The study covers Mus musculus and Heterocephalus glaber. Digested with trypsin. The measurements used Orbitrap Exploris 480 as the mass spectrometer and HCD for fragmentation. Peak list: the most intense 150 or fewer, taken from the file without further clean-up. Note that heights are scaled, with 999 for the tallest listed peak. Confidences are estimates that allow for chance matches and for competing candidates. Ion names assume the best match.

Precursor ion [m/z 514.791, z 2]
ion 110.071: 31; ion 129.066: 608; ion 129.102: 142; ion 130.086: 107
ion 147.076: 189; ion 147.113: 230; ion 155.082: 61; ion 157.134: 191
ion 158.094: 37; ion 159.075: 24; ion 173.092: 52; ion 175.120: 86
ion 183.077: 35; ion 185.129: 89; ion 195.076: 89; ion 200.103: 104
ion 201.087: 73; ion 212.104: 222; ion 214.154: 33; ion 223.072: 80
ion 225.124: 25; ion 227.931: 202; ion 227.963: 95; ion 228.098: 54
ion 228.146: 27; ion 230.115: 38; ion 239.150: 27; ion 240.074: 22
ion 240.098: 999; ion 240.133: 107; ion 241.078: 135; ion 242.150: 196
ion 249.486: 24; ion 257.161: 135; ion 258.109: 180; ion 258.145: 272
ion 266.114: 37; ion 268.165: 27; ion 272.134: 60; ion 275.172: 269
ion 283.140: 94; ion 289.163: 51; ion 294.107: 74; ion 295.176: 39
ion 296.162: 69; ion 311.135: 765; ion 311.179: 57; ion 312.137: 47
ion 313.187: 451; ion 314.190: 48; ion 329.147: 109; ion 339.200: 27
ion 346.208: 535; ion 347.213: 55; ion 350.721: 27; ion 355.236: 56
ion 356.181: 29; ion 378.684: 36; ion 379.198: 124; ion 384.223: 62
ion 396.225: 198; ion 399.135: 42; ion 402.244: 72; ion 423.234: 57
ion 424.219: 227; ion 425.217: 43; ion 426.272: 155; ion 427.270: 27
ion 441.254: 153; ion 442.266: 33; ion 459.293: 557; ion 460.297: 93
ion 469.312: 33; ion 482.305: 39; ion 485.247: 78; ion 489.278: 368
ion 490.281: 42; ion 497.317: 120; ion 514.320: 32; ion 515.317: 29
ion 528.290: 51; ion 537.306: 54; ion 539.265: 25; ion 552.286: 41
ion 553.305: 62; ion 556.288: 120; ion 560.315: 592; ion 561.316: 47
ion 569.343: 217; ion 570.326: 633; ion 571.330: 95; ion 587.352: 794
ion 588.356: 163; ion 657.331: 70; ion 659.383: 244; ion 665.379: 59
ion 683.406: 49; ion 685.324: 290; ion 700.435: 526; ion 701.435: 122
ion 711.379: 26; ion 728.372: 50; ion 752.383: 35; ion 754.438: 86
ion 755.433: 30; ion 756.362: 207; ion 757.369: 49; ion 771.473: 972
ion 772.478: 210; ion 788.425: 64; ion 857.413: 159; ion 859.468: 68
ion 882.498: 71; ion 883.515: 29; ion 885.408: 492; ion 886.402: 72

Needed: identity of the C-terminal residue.
K (lysine).

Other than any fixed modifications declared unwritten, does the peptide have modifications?
No, nothing to report.

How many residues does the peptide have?
Its length is 9 residues.

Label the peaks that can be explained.
129.102	y1-H2O
130.086	y1-NH3
147.113	y1
157.134	AI-CO internal
185.129	AI internal
200.103	QA internal
214.154	IQ-CO internal
230.115	a2
240.098	b2-H2O
242.150	IQ internal
257.161	y2-H2O
258.109	b2
258.145	y2-NH3
275.172	y2
311.135	b3-H2O
312.137	b3-H2O 13C
313.187	QAI internal
314.190	QAI internal 13C
329.147	b3
346.208	y3
347.213	y3 13C
350.721	y6^2
355.236	IQL internal
424.219	b4-H2O
426.272	AIQL internal
442.266	y4-NH3
459.293	y4
460.297	y4 13C
570.326	y5-NH3
571.330	y5-NH3 13C
587.352	y5
588.356	y5 13C
683.406	y6-NH3
700.435	y6
701.435	y6 13C
771.473	y7
772.478	y7 13C
882.498	y8-NH3

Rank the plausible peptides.
EQAIQLAQK
Probability: 99%
Next best: none

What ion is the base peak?
m/z 240.098, ion b2-H2O, the first 2 residues (EQ), charge 1+ after loss of water.

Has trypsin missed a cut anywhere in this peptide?
None were missed.

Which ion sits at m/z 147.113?
At m/z 147.113 the ion is y1, which denotes the last residue (K), charge 1+.

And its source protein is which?
Succinate--CoA ligase [ADP-forming] subunit beta, mitochondrial (Sucla2, G5BTQ7, Heterocephalus glaber), residues 217 to 225.